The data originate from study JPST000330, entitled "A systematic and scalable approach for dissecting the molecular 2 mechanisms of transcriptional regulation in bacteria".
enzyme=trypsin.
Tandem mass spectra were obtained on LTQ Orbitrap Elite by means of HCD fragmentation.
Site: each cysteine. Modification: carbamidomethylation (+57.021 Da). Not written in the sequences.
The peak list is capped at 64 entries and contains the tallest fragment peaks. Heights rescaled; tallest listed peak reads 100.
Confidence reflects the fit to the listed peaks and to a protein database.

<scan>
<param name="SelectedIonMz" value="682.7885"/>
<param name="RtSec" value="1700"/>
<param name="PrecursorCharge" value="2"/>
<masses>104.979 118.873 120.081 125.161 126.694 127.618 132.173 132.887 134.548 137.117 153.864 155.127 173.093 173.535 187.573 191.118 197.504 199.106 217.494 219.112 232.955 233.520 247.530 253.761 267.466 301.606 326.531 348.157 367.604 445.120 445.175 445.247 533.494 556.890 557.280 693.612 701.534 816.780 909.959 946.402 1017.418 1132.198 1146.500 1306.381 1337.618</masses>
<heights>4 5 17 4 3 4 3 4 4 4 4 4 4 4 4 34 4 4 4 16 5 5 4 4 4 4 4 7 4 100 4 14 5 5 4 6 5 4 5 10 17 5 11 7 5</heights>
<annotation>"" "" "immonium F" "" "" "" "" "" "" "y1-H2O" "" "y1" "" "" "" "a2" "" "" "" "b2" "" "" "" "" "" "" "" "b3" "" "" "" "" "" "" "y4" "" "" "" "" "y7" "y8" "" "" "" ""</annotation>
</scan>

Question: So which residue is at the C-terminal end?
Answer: K (lysine).

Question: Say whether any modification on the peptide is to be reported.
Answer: Yes. Modification list: a heavy SILAC label on K11.

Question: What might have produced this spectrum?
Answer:
#1 AFEADCNCELK(+8)	firm

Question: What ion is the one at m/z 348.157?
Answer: The ion observed at m/z 348.157 is b3. It represents the first 3 residues (AFE), charge 1+.

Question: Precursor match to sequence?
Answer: The deviation from the calculated m/z of 682.7887 is -0.2 ppm.

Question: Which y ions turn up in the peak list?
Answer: y1, y4, y7 and y8.

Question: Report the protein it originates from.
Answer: Thiamine-binding periplasmic protein (thiB, P31550), residues 43 to 53.